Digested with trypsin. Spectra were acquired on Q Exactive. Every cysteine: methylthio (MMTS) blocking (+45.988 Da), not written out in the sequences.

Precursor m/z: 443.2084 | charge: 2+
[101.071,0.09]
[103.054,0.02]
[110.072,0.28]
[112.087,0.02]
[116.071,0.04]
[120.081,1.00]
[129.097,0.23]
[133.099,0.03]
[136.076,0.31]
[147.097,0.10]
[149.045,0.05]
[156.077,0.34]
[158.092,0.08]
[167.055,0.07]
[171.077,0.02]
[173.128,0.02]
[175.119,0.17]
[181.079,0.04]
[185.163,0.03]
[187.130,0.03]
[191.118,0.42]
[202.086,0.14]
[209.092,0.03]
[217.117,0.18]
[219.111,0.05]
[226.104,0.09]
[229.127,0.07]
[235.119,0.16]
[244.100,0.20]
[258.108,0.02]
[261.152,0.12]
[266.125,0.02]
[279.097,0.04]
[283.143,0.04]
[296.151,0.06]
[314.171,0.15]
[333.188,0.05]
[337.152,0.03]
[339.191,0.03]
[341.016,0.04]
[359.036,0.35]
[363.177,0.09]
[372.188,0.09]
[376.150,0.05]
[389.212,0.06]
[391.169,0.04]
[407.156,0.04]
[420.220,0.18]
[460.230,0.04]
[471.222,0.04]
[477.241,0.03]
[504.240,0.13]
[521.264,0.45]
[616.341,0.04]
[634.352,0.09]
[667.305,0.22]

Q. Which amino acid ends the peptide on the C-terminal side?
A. Lysine (K).

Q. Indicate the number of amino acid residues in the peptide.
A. Number of residues: 7.

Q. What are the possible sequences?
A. AFYDQNK (confidence 95%)

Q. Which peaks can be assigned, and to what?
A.
* 120.081 = imm(F)
* 191.118 = a2
* 136.076 = imm(Y)
* 667.305 = y5
* 504.240 = y4
* 261.152 = y2
* 372.188 = y3-NH3
* 101.071 = imm(Q)
* 389.212 = y3
* 219.111 = b2
* 407.156 = internal YDQ

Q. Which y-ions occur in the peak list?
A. y2, y3, y4 and y5.

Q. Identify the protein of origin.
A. Putative peptidyl-prolyl cis-trans isomerase Cbf2 (cbf2, Q0PAS1), residues 119 to 125.